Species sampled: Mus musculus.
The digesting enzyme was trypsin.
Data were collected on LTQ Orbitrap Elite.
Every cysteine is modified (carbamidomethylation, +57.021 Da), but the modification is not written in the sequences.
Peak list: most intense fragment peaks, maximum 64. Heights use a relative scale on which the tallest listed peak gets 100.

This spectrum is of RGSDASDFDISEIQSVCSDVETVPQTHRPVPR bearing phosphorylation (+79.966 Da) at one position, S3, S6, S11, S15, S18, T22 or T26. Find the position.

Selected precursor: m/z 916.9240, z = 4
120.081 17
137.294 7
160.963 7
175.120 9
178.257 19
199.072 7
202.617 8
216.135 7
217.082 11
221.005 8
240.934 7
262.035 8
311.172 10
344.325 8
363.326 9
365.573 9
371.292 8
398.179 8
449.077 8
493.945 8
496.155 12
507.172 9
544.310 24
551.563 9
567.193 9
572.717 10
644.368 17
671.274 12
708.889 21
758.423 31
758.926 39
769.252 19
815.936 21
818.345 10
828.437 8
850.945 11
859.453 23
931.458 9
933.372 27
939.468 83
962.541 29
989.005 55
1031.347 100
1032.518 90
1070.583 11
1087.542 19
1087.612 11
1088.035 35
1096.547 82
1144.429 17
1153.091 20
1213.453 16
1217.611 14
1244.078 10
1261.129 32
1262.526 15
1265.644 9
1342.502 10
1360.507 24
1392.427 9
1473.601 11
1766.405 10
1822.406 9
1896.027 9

S3 is the modified position, so the peptide reads RGS[Phospho]DASDFDISEIQSVCSDVETVPQTHRPVPR. The assignment to S3 agrees with b4 at 496.155 and b5 at 567.193, while the assignment to S6 does not. The assignment to S3 agrees with b7 at 769.252, b9 at 1031.347 and y22^2+ at 1261.129, while the assignment to S11 does not. Take b9 at 1031.347, y18^2+ at 1032.518 and y19^2+ at 1096.547: this evidence fits S3 and not S15.

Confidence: 0.98
Ions assigned: 1031.347 is b9 | 1032.518 is y18^2+ | 939.468 is y16^2+ | 1096.547 is y19^2+ | 989.005 is y17^2+ | 758.926 is y13^2+ isotope | 1088.035 is y19-17^2+ | 1261.129 is y22^2+ | 758.423 is y13^2+ | 933.372 is b9-98 | 544.310 is y9^2+ | 1360.507 is b12 | 859.453 is y15^2+ | 708.889 is y12^2+ | 815.936 is y14^2+ | 1153.091 is y20^2+ | 769.252 is b7 | 1087.542 is y19-18^2+ | 120.081 is immonium F | 644.368 is y11^2+ | 1144.429 is b10 | 1213.453 is b11-18 | 1262.526 is b12-98 | 1217.611 is y21^2+ | 671.274 is b7-98 | 496.155 is b4 | 850.945 is y15-17^2+ | 1087.612 is y9 | 217.082 is SE internal | 1473.601 is b13 | 1070.583 is y9-17 | 818.345 is b8-98 | 1342.502 is b12-18 | 572.717 is b10^2+ | 567.193 is b5 | 507.172 is b9-18^2+ | 175.120 is y1 | 398.179 is b4-98 | 199.072 is SE-18 internal